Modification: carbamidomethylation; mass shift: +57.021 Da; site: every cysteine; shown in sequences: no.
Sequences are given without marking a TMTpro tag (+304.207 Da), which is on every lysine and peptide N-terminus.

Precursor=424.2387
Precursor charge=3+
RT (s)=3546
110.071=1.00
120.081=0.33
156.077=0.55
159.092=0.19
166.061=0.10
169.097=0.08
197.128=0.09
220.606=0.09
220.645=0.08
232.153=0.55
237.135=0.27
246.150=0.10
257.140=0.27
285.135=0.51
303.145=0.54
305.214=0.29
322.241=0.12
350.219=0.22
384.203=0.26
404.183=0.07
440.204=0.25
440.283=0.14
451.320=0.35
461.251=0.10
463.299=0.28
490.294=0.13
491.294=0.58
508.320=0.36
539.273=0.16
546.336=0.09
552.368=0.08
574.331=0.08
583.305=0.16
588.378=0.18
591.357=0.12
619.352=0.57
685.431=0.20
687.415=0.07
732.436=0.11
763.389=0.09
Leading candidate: WQIVHFH (confidence 0.99)
Chemical formula: C56[13C]7H88N14[15N]2O12 | Calculated mass: 1269.6943 Da | Explained intensity: 65% | Cleavages seen: 6 of 6 | Protein: Calcium/calmodulin-dependent protein kinase type II subunit alpha (Camk2a, P11275) | Organism: Rattus norvegicus | Observed mass: 1269.694 Da | Cleavage: one end was not made by the enzyme | Order not fixed by the main ion series: none
Fragment ions:
Imm-H 110.07
b1 491.29
b2 619.35
y1 156.08
y2 303.15
y2-H2O 285.14
Imm-F 120.08
cleaved tag 305.21
a1 463.30
int VH 237.14
int VHF 384.20
y3 440.20
int IVH 350.22
Imm-W 159.09
y4 539.27
a2 591.36
b3 732.44
y3++ 220.61
y6-NH3 763.39

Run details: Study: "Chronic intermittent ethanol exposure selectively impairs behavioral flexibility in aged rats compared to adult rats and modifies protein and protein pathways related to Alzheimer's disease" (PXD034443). The material is from Rattus norvegicus. Experimental condition: material: hippocampus; time: young adult (8 weeks old at start); tmt mix: ethanol gavage and water gavage rats; fraction: 14. The peptides come from proteins digested with trypsin. Measurements were performed with Q Exactive HF as the instrument.